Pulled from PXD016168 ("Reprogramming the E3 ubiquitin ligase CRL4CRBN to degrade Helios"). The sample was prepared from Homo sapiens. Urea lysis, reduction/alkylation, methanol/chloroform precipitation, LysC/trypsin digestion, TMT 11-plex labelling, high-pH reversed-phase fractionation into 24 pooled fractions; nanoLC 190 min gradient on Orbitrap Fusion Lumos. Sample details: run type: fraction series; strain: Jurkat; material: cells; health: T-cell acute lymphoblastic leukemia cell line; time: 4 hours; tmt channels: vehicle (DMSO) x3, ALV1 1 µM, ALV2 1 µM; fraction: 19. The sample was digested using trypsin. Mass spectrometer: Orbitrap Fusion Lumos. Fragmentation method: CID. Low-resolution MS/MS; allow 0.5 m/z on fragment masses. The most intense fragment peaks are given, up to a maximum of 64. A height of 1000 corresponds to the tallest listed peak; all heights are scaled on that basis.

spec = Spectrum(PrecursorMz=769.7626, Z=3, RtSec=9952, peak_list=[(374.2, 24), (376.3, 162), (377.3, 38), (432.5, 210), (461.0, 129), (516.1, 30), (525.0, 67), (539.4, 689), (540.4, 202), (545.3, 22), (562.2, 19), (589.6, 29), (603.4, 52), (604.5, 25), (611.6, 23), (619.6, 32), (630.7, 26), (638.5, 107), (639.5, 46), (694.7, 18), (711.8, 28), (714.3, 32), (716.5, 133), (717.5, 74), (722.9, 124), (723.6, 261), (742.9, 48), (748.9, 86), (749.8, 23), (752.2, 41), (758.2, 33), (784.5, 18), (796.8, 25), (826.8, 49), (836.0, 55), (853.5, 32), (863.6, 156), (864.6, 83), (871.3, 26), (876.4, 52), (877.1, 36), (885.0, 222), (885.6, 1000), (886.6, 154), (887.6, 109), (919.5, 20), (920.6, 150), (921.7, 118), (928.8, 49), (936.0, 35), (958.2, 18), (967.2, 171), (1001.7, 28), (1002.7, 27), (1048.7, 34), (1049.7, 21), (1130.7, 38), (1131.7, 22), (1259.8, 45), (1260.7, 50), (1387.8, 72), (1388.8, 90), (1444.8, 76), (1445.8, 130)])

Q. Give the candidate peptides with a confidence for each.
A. [+229.1629]-M[+15.9949]ILIGIDEEQGPQVYK[+229.1629] 99%

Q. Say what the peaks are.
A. 376.3 -> y1, 377.3 -> b1, 432.5 -> y5++, 461.0 -> y6++, 525.0 -> y7++, 539.4 -> y2, 540.4 -> y2 isotope, 589.6 -> y8++, 603.4 -> b3, 604.5 -> b3 isotope, 638.5 -> y3, 639.5 -> y3 isotope, 716.5 -> b4, 717.5 -> b4 isotope, 722.9 -> b11++, 863.6 -> y5, 864.6 -> y5 isotope, 885.0 -> b14++, 920.6 -> y6, 1001.7 -> b7, 1048.7 -> y7, 1049.7 -> y7 isotope, 1130.7 -> b8, 1131.7 -> b8 isotope, 1259.8 -> b9, 1387.8 -> b10, 1444.8 -> b11

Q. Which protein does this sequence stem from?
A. Proteasome subunit alpha type-6 (PSMA6, P60900), residues 138 to 153.

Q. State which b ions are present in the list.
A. b1, b3, b4, b7, b8, b9, b10, b11 and b14.

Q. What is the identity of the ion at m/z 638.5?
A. The peak at m/z 638.5 comes from y3, that is, the last 3 residues (VYK), charge 1+.

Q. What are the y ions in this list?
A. y1, y2, y3, y5, y6, y7 and y8.